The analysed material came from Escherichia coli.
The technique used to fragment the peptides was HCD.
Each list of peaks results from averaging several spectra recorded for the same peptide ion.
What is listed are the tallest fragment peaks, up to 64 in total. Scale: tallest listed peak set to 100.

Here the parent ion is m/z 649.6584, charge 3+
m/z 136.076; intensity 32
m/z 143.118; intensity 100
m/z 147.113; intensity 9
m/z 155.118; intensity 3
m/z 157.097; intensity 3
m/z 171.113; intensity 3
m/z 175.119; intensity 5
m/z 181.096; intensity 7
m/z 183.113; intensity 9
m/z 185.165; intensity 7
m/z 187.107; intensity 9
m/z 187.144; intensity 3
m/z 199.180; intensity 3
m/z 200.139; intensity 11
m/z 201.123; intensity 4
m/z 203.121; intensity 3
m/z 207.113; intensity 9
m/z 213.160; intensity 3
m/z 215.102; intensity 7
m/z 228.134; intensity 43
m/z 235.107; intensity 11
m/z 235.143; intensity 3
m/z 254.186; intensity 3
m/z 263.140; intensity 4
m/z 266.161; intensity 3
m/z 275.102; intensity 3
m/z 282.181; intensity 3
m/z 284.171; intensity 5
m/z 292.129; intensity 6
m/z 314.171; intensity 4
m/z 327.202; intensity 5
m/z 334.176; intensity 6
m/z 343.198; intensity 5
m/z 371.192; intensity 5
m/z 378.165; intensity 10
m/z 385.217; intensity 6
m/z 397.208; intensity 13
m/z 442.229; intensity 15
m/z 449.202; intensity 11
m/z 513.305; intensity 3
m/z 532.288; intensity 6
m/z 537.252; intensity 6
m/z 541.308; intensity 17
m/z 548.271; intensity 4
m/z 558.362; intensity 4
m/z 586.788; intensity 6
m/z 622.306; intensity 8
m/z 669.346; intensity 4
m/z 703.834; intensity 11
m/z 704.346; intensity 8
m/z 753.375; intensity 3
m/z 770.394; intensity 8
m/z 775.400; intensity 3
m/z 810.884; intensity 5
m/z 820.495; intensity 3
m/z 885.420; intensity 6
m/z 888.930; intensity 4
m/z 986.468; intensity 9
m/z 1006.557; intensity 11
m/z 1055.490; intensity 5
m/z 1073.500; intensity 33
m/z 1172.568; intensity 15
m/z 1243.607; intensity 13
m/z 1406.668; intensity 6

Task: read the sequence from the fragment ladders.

The precursor at m/z 649.6584 with charge 3+ has a neutral mass of 1945.953 Da.

y series from the C-terminal end, starting value H2O + H+ (19.018):
y1 147.113: +128.095 = K
y2 284.171: +137.058 = H
y3 385.217: +101.046 = T
y4 532.288: +147.071 = F
y5 669.346: +137.058 = H
y6 770.394: +101.048 = T
y7 885.420: +115.026 = D
y8 986.468: +101.048 = T
y9 1073.500: +87.032 = S
y10 1172.568: +99.068 = V
y11 1243.607: +71.039 = A
y12 1406.668: +163.061 = Y
Last y ion to MH+: 540.29 = a gap (residues unknown)

b ions: N-terminus first, starting mass one proton (1.007):
b(n) 171.113: +170.106 = a mass that would fit A + V, or G + L/I
b(n) 228.134: +57.021 = G
b(n) 327.202: +99.068 = V
b(n) 442.229: +115.027 = D
b(n) 775.400: +333.171 = a gap (residues unknown)

From b 442.229, y 1406.668 and the neutral mass: 99.07 = V

Reading, N- to C-terminus: <gap 170.106>GVDVYAVSTDTHFTHK (unresolved stretches are given as masses).

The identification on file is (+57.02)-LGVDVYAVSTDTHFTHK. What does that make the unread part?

(+57.02)-L weighs 170.106, for the gap of 170.106.
Peptide mass: 1945.953 Da (calculated).

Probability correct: 99%
Interpreted peaks: a1 = 143.118, b2 = 228.134, y9 = 1073.500, imm Y = 136.076, b4 = 442.229, y10 = 1172.568, y11 = 1243.607, int(YA) = 235.107, int(DVYA) = 449.202, a2 = 200.139, y12^2+ = 703.834, int(DVY) = 378.165, int(VS) = 187.107, int(YA-CO) = 207.113, y1 = 147.113, y8 = 986.468, y12^2+ iso1 = 704.346, y6 = 770.394, y11^2+ = 622.306, int(VD) = 215.102, y12 = 1406.668, y9^2+ = 537.252, y7 = 885.420, y4 = 532.288, y3 = 385.217, y10^2+ = 586.788, int(VYA) = 334.176, y14^2+ = 810.884, int(GVDV) = 371.192, y9-H2O = 1055.490, b3 = 327.202, y2 = 284.171, int(VY) = 263.140, y5 = 669.346, y16^2+ = 888.930, int(VDV) = 314.171, b1 = 171.113, int(GV) = 157.097, b7 = 775.400, y13^2+ = 753.375, int(VY-CO) = 235.143, y2-H2O = 266.161